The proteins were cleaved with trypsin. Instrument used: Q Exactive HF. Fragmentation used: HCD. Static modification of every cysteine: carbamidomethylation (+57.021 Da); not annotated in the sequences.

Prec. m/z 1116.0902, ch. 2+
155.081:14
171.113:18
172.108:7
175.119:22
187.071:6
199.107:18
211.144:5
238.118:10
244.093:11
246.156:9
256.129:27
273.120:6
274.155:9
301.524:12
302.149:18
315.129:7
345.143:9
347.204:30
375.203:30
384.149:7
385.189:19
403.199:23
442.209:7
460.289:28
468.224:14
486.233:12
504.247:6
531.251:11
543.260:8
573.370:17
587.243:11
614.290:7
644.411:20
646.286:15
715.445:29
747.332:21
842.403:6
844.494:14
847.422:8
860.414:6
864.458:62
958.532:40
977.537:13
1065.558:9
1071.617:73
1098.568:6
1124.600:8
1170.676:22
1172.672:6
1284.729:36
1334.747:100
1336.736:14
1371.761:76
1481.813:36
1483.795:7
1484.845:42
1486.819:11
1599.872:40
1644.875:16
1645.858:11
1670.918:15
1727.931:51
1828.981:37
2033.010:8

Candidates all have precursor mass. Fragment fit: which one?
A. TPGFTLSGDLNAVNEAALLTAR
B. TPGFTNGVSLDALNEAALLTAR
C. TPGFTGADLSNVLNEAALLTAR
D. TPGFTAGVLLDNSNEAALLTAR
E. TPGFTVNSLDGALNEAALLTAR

Candidate C. b and y ions matched: 17 for A, 18 for B, 25 for C, 18 for D and 18 for E.

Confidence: confident
Assigned peaks: 175.119 -> y1, 246.156 -> y2, 347.204 -> y3, 460.289 -> y4, 573.370 -> y5, 644.411 -> y6, 715.445 -> y7, 844.494 -> y8, 958.532 -> y9, 1071.617 -> y10, 1170.676 -> y11, 1284.729 -> y12, 1371.761 -> y13, 1484.845 -> y14, 1599.872 -> y15, 1670.918 -> y16, 1727.931 -> y17, 1828.981 -> y18, 1065.558 -> y21++, 199.107 -> b2, 256.129 -> b3, 403.199 -> b4, 504.247 -> b5, 747.332 -> b8, 860.414 -> b9, 238.118 -> b3-H2O, 385.189 -> b4-H2O, 486.233 -> b5-H2O, 543.260 -> b6-H2O, 614.290 -> b7-H2O, 842.403 -> b9-H2O, 171.113 -> a2, 375.203 -> a4, 155.081 -> PG internal, 187.071 -> AD internal, 244.093 -> NE internal, 302.149 -> PGF internal, 315.129 -> NEA internal, 345.143 -> TGAD internal